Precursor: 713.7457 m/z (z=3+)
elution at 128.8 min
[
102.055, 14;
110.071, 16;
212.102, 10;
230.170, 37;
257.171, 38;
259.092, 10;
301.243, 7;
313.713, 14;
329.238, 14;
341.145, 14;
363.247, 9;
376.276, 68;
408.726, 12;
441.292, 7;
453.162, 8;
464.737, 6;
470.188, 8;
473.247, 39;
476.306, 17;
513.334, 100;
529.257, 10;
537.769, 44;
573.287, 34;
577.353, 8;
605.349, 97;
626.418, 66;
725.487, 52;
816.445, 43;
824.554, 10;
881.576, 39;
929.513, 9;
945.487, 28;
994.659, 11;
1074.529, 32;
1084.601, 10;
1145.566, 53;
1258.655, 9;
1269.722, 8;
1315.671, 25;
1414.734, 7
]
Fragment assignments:
y2: 513.334
b3: 605.349
y1: 376.276
y3: 626.418
b8: 1145.566
y4: 725.487
b5: 816.445
y6: 881.576
y2^2+: 257.171
intact tag: 230.170
b7: 1074.529
b6: 945.487
b10: 1315.671
b2: 476.306
imm H: 110.071
b1: 329.238
imm E: 102.055
y3^2+: 313.713
EPN internal: 341.145
y7: 994.659
y5: 824.554
EE internal: 259.092
PN internal: 212.102
b9: 1258.655
y4^2+: 363.247
a3: 577.353
EPNE internal: 470.188
b11: 1414.734
y6^2+: 441.292
a1: 301.243
Assignment: (tmt)-VFEPNEEALGVVLHK(tmt)
Certainty: confident
Modifications: a TMT 6/10/11-plex tag on the N-terminus and a TMT 6/10/11-plex tag on K15 | Molecular formula: C93[13C]8H161N21[15N]2O27 | Error: +0.5 ppm | Intensity explained: 83% | Protein: Mitochondrial import inner membrane translocase subunit TIM44 (TIMM44, A0ABI8AM27) | Position in protein: 225-239 | Measured neutral mass: 2138.215 Da

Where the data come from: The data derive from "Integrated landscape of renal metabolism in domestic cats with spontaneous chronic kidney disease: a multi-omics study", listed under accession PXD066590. The sample was obtained from Felis catus. Conditions of this sample: material: kidney medulla. Peptides were generated by digestion with trypsin. For these measurements the instrument was Orbitrap Fusion Lumos.